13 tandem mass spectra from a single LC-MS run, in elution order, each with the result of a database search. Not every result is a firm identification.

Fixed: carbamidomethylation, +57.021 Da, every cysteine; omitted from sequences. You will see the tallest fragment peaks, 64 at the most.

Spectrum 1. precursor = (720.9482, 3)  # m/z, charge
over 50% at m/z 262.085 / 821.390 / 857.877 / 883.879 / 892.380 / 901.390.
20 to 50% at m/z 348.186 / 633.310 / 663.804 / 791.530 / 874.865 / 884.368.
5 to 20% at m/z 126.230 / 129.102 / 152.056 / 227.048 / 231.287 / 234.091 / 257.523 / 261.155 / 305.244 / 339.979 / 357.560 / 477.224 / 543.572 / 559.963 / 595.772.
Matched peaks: y3 261.155 | y4 348.186 | y5 477.224 | y7 633.310 | y9 821.390 | y14^2 663.804 | b2 262.085 | y1-H2O 129.102 | y18-H3PO4^2 857.877 | y19-H3PO4^2 901.390 | a2 234.091
Candidate: TCSS[Phospho]MTSHGSSHTSGVESGGK
Estimated confidence: doubtful
Other contenders: TCSSMTS[Phospho]HGSSHTSGVESGGK - doubtful; TCSSMT[Phospho]SHGSSHTSGVESGGK - doubtful; TCS[Phospho]SMTSHGSSHTSGVESGGK - doubtful

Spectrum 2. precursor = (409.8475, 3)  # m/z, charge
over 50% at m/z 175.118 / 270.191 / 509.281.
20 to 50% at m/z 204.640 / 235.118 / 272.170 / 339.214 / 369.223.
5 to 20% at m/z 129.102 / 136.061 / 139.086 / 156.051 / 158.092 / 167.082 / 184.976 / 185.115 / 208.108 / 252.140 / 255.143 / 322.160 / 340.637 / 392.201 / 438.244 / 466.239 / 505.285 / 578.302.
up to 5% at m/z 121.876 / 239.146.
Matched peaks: y1 175.118 | y2 272.170 | y3 369.223 | y3^2 185.115 | b2 270.191 | y1-NH3 158.092 | y2-NH3 255.143 | y4-H3PO4 438.244 | y5-H3PO4 509.281 | b3-H3PO4 339.214
Candidate: RLS[Phospho]PSAS[Phospho]PPR
Estimated confidence: fairly confident
Other contenders: RLSPS[Phospho]AS[Phospho]PPR - doubtful

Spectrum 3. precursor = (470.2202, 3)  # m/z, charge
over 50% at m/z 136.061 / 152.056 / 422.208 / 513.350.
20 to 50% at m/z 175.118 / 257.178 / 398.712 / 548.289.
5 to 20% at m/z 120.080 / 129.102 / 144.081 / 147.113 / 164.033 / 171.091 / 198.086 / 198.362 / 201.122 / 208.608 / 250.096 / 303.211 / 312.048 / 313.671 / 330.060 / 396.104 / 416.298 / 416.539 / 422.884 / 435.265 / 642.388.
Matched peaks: y1 175.118 | y2 303.211 | y3 416.298 | y4 513.350 | y4^2 257.178 | y5 642.388 | y7^2 435.265 | y9-H2O^2 548.289 | b2-H3PO4 198.086
Candidate: S[Phospho]QEDLNEPIKR
Estimated confidence: confident
Other contenders: none found

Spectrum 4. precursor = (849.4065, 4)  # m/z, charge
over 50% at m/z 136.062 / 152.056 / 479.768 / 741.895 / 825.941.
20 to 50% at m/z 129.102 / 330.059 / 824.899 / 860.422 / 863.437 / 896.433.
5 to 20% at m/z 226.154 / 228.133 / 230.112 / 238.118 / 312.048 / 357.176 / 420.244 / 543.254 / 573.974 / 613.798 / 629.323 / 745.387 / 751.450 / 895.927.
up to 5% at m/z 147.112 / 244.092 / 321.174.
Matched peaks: y1 147.112 | y3 321.174 | y4 420.244 | y9^2 479.768 | y12^2 629.323 | y14^2 741.895 | y16^2 825.941 | b2 228.133 | b3 357.176 | b4 543.254 | y1-H2O 129.102 | internal PK 226.154 | internal NE 244.092
Candidate: INEWLTKT[Phospho]PDGNKS[Phospho]PAPKPSDLRPGDVSSK
Estimated confidence: leaning
Other contenders: INEWLT[Phospho]KTPDGNKS[Phospho]PAPKPSDLRPGDVSSK - doubtful; INEWLT[Phospho]KT[Phospho]PDGNKSPAPKPSDLRPGDVSSK - doubtful

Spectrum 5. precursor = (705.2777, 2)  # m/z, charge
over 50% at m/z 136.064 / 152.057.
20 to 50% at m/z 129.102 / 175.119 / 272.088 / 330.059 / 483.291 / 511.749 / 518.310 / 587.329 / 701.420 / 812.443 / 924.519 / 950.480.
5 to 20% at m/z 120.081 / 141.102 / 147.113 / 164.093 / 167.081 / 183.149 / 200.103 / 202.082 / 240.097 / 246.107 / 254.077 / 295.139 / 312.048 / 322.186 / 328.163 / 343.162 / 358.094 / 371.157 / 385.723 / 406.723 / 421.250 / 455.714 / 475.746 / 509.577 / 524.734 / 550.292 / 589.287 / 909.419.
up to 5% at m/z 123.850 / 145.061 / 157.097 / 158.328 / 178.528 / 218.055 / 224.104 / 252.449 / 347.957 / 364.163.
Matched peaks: y1 175.119 | y2 322.186 | y3 421.250 | y4 518.310 | y7^2 455.714 | b2 145.061 | b3 246.107 | y5-H3PO4 587.329 | y7-H3PO4 812.443 | y7-H3PO4^2 406.723 | imm(F) 120.081
Candidate: SGTSS[Phospho]PQS[Phospho]PVFR
Estimated confidence: leaning
Other contenders: SGTS[Phospho]SPQS[Phospho]PVFR - doubtful

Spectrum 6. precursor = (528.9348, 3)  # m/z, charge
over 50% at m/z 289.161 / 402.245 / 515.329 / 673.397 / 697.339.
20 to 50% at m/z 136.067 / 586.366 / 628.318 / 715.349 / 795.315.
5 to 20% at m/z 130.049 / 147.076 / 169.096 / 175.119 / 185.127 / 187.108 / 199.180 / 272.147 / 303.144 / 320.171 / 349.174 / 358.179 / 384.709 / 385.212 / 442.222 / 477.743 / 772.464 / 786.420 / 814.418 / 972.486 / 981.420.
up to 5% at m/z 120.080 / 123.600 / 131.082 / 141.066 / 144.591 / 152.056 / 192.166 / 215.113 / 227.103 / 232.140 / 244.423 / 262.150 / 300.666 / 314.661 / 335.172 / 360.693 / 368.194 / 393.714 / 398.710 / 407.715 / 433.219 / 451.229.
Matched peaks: y1 175.119 | y2 232.140 | y3 289.161 | y4 402.245 | y5 515.329 | y6 586.366 | y7 673.397 | y8 772.464 | b2 320.171 | y2-NH3 215.113 | b2-NH3 303.144 | b6-H3PO4 628.318 | b6-H3PO4^2 314.661 | b7-H3PO4 715.349 | b7-H2O 795.315 | b7-H3PO4^2 358.179 | b8-H3PO4 814.418 | b8-H3PO4^2 407.715 | b9-H2O 981.420 | b9-H3PO4^2 451.229 | b10-H3PO4 972.486 | internal PA 169.096 | internal AL 185.127 | internal SV 187.108
Candidate: YRPAS[Phospho]ASVSALIGGR
Estimated confidence: confident
Other contenders: none found

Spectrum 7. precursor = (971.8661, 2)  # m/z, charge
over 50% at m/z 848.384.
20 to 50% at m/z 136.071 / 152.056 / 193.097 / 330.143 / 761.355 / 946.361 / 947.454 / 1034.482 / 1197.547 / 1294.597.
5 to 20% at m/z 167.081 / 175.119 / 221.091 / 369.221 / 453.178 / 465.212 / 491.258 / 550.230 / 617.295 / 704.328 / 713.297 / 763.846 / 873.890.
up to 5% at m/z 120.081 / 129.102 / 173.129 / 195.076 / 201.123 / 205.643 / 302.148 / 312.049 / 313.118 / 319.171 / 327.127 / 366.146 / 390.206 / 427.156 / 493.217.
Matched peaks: y1 175.119 | y3 319.171 | y4 390.206 | y5 491.258 | y10 946.361 | b2 221.091 | y3-NH3 302.148 | y7-H3PO4 617.295 | y8-H3PO4 704.328 | y9-H3PO4 761.355 | y10-H3PO4 848.384 | y11-H3PO4 947.454 | y12-H3PO4 1034.482 | y13-H3PO4 1197.547 | y14-H3PO4 1294.597 | b3-H2O 366.146 | b4-H3PO4 453.178 | b5-H3PO4 550.230 | b6-H3PO4 713.297 | a2 193.097
Candidate: GYYS[Phospho]PYSVSGSGS[Phospho]TAGSR
Estimated confidence: leaning
Other contenders: GYYS[Phospho]PYSVSGS[Phospho]GSTAGSR - doubtful

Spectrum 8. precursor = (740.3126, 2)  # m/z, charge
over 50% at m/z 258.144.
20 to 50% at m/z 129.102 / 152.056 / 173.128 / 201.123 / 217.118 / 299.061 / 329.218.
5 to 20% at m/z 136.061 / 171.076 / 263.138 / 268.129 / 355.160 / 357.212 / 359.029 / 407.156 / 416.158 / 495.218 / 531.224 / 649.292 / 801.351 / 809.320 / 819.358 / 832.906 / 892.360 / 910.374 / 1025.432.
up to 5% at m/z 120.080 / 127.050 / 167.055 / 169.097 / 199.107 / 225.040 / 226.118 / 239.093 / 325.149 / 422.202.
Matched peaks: y2 217.118 | y5 531.224 | b2 201.123 | b3 258.144 | b4 357.212 | y2-H2O 199.107 | y4-H2O 416.158 | y11-H3PO4 1025.432 | a2 173.128 | a4 329.218 | internal PA 169.097 | internal PAG 226.118 | internal PAGE 355.160
Candidate: SLGVPAGEAS[Phospho]PGCTP
Estimated confidence: fairly confident
Other contenders: none found

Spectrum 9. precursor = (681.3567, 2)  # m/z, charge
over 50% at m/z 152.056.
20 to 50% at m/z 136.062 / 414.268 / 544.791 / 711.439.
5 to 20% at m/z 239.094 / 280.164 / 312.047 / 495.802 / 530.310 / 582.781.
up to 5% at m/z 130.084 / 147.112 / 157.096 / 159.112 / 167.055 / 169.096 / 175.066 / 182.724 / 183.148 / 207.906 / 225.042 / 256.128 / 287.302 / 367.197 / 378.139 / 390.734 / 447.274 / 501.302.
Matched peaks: y1 147.112 | y4 414.268 | y5 501.302 | y7 711.439 | y10^2 544.791 | y1-NH3 130.084 | y8-H3PO4^2 390.734 | y9-H3PO4^2 447.274 | y10-H3PO4^2 495.802 | b2-H2O 169.096 | b3-H2O 256.128 | a2 159.112 | internal PLS[Phospho] 378.139
Candidate: VSSPLS[Phospho]PLSPGIK
Estimated confidence: confident
Other contenders: none found

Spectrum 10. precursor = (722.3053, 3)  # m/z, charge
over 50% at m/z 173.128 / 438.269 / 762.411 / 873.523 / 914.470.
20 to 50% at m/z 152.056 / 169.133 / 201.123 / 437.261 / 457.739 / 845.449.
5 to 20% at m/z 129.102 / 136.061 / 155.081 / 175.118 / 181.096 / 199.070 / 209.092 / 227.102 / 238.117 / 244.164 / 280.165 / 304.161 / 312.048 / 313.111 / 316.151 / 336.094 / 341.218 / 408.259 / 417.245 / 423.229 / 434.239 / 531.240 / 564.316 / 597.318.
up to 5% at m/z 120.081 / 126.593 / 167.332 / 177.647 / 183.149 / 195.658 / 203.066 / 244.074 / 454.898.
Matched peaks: y1 175.118 | y2 304.161 | y3 417.245 | y4 564.316 | y6 762.411 | b2 201.123 | b3 316.151 | b5 531.240 | y7-H3PO4 845.449 | y7-H3PO4^2 423.229 | a2 173.128 | internal GPT[Phospho] 336.094 | imm(F) 120.081
Candidate: TVDSQGPT[Phospho]PVCT[Phospho]PTFLER
Estimated confidence: fairly confident
Other contenders: none found

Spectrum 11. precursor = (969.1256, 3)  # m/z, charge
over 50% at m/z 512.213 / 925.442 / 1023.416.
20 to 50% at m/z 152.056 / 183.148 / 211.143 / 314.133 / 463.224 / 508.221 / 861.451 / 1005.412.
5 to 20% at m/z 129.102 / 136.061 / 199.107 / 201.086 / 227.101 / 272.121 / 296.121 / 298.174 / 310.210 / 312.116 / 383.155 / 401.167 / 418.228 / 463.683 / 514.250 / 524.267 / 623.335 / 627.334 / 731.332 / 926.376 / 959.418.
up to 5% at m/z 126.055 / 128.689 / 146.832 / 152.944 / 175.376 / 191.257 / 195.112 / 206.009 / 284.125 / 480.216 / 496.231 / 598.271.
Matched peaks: y4 418.228 | y8 926.376 | y8^2 463.683 | y9 1023.416 | y9^2 512.213 | b2 201.086 | b4 401.167 | b5 514.250 | b6 627.334 | y1-H2O 129.102 | y7-H3PO4 731.332 | y9-H3PO4 925.442 | y9-CH4SO 959.418 | y9-H2O 1005.412 | y9-H3PO4^2 463.224 | y9-CH4SO^2 480.216 | b3-H2O 312.116 | b4-H2O 383.155 | internal PI-CO 183.148 | internal PP 195.112 | internal TP 199.107 | internal PI 211.143 | internal PE 227.101 | internal AEA 272.121 | internal PES-H2O 296.121 | internal SPI 298.174 | internal PIV 310.210 | internal PES 314.133 | internal PESPI 524.267 | internal PESPIV 623.335
Candidate: EAEALLQSM[Oxidation]GLTPESPIVPPPM[Oxidation]S[Phospho]PSSK
Estimated confidence: fairly confident
Other contenders: none found

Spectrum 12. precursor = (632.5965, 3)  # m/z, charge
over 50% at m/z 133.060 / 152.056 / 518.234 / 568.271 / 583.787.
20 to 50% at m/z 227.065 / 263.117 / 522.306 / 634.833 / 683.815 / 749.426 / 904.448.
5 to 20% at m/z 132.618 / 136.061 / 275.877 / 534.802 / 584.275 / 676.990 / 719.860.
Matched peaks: y4 522.306 | y6 749.426 | y9^2 583.787 | y9-H3PO4^2 534.802 | y11-H3PO4^2 683.815 | b2-NH3 227.065
Candidate: DQSTS[Phospho]MS[Phospho]HINLLFSR
Estimated confidence: tentative
Other contenders: DQS[Phospho]TSMS[Phospho]HINLLFSR - doubtful; DQST[Phospho]SMS[Phospho]HINLLFSR - doubtful

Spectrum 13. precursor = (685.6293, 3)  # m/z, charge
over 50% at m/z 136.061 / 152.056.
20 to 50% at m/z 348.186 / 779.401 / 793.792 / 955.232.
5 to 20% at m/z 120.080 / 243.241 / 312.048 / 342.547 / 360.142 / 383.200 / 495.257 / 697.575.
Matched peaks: y4 348.186 | y5 495.257 | y9 779.401 | imm(F) 120.080
Candidate: LTDEDFS[Phospho]PFGSGGGLFSGGK
Estimated confidence: tentative
Other contenders: LTDEDFSPFGS[Phospho]GGGLFSGGK - doubtful; LT[Phospho]DEDFSPFGSGGGLFSGGK - doubtful

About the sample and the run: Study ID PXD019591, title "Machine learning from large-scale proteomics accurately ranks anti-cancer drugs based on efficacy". In terms of species, the sample is from Homo sapiens. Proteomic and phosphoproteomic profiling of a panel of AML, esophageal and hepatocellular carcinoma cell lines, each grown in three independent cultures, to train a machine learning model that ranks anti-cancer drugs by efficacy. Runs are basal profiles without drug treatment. The protease used was trypsin. Which instrument? Q Exactive Plus.